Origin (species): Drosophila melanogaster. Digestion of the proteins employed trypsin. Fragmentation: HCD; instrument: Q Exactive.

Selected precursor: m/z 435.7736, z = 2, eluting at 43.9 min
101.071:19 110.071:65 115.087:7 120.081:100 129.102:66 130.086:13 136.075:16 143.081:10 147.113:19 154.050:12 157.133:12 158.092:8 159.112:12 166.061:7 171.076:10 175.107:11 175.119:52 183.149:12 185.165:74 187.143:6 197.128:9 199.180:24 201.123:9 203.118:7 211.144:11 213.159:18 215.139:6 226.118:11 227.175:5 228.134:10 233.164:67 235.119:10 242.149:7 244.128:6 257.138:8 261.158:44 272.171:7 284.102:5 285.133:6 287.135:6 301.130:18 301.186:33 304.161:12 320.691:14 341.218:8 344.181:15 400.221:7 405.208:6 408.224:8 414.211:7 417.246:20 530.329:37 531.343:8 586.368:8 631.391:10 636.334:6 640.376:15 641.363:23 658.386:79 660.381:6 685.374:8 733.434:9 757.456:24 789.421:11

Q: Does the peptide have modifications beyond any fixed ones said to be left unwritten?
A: No modification to report.

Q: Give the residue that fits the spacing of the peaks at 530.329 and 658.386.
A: Between the peaks lies a gap of 128.057, matching glutamine (Q), for which the residue mass is 128.059.

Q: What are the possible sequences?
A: IVQLLER (0.99)

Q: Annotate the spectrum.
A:
  175.119 y1
  304.161 y2
  417.246 y3
  530.329 y4
  658.386 y5
  757.456 y6
  213.159 b2
  341.218 b3
  158.092 y1-NH3
  287.135 y2-NH3
  400.221 y3-NH3
  640.376 y5-H2O
  641.363 y5-NH3
  320.691 y5-H2O^2+
  185.165 a2
  101.071 imm(Q)

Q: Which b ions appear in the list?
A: b2 and b3.

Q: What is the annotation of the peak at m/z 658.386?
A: The ion y5 gives the peak at m/z 658.386; it corresponds to the last 5 residues (QLLER), charge 1+.

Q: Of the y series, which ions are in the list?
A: y1, y2, y3, y4, y5 and y6.

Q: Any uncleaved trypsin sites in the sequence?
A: None present.